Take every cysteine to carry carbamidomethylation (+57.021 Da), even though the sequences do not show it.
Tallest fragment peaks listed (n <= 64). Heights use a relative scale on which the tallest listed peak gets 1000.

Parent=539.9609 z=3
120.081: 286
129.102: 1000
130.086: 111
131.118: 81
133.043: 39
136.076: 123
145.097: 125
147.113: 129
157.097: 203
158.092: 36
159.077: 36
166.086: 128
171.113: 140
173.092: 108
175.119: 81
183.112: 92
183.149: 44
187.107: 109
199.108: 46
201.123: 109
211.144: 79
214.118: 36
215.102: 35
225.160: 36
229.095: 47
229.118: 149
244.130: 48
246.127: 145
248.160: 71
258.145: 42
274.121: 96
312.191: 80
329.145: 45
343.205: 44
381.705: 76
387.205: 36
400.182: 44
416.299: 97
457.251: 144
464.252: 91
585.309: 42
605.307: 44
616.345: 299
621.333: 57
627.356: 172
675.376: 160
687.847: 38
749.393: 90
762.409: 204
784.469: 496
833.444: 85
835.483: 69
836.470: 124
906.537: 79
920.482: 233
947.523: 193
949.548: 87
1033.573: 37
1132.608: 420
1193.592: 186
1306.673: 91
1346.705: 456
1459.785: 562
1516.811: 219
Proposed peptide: TPLLCISASGSDKLR
Match probability: 0.99
Chemical formula: C68H120N20O23S
Bonds covered: 11 of 14
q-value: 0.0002
Protein match: Uncharacterized protein (NEMVEDRAFT_v1g162633, A7RTU8)
Location: 112-126
Order not shown by the fragments: G10-D12, K13-L14
Ion assignments: 133.04 C(cam) immonium, 158.09 y1-17, 171.11 a2, 175.12 y1, 199.11 b2, 312.19 b3, 381.71 y7(2+), 387.21 int LLC, 416.30 y3, 585.31 b5, 675.38 y6, 762.41 y7, 833.44 y8, 920.48 y9, 1033.57 y10, 1193.59 y11, 1306.67 y12, 1516.81 y14

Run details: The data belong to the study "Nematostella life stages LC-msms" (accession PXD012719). Source organism: Nematostella vectensis. The protein sample was treated with trypsin for digestion. Recorded on Q Exactive. Fragments with a clear isotope pattern were recalculated as singly charged ions.